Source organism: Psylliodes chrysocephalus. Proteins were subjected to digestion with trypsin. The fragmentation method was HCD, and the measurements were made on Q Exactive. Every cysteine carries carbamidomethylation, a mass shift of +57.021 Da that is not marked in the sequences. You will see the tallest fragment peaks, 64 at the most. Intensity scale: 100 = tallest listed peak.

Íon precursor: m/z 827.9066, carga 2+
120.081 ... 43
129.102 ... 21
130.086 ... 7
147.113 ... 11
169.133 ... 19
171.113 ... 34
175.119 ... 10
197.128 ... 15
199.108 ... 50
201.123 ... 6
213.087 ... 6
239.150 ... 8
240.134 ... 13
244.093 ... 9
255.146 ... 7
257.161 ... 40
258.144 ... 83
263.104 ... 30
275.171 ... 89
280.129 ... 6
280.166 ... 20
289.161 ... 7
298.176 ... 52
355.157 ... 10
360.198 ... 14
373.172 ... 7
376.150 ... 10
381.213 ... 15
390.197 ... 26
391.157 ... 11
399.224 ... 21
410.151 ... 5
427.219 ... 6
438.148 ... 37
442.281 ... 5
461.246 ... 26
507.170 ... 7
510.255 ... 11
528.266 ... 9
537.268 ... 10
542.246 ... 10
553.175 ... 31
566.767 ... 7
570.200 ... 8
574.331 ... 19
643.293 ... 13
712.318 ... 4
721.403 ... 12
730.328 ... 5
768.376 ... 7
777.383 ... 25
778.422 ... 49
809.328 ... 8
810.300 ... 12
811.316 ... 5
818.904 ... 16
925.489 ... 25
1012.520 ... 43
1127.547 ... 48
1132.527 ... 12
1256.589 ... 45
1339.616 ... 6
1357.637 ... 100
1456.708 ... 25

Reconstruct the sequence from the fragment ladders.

The neutral mass of the precursor (m/z 827.9066, 2+) is 1653.799 Da.

y ladder from the C-terminus, baseline water + proton = 19.018:
y1 175.119: +156.101 = R
y2 289.161: +114.042 = N
y3 360.198: +71.037 = A
y4 461.246: +101.048 = T
y5 574.331: +113.085 = L/I
y6 721.403: +147.072 = F
y7 778.422: +57.019 = G
y8 925.489: +147.067 = F
y9 1012.520: +87.031 = S
y10 1127.547: +115.027 = D
y11 1256.589: +129.042 = E
y12 1357.637: +101.048 = T
y13 1456.708: +99.071 = V
Step from the last y ion to MH+: 198.10 = a gap, perhaps P + T

Start at 1.007 (a proton) and follow the b series from the N-terminus:
b2 199.108: +198.101 = a gap, perhaps P + T
b3 298.176: +99.068 = V
b4 399.224: +101.048 = T
b5 528.266: +129.042 = E
b6 643.293: +115.027 = D
b7 730.328: +87.035 = S

These steps get as far as {198.101}VTEDSFGFLTANR, leaving the gaps open. Any L could be I.

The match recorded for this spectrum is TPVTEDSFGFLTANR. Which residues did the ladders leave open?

- TP: calculated 198.100, observed 198.101
Peptide mass: 1653.800 Da (calculated).

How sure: secure
Peak labels: [(120.08, "imm F"), (169.13, "int. PV-CO"), (171.11, "a2"), (175.12, "y1"), (197.13, "int. PV"), (199.11, "b2"), (201.12, "int. VT"), (280.17, "b3-H2O"), (289.16, "y2"), (298.18, "b3"), (360.20, "y3"), (381.21, "b4-H2O"), (399.22, "b4"), (427.22, "int. PVTE"), (461.25, "y4"), (510.26, "b5-H2O"), (528.27, "b5"), (542.25, "int. PVTED"), (574.33, "y5"), (643.29, "b6"), (712.32, "b7-H2O"), (721.40, "y6"), (730.33, "b7"), (768.38, "y14-H2O(2+)"), (777.38, "y14(2+)"), (778.42, "y7"), (818.90, "prec-H2O(2+)"), (925.49, "y8"), (1012.52, "y9"), (1127.55, "y10"), (1256.59, "y11"), (1339.62, "y12-H2O"), (1357.64, "y12"), (1456.71, "y13")]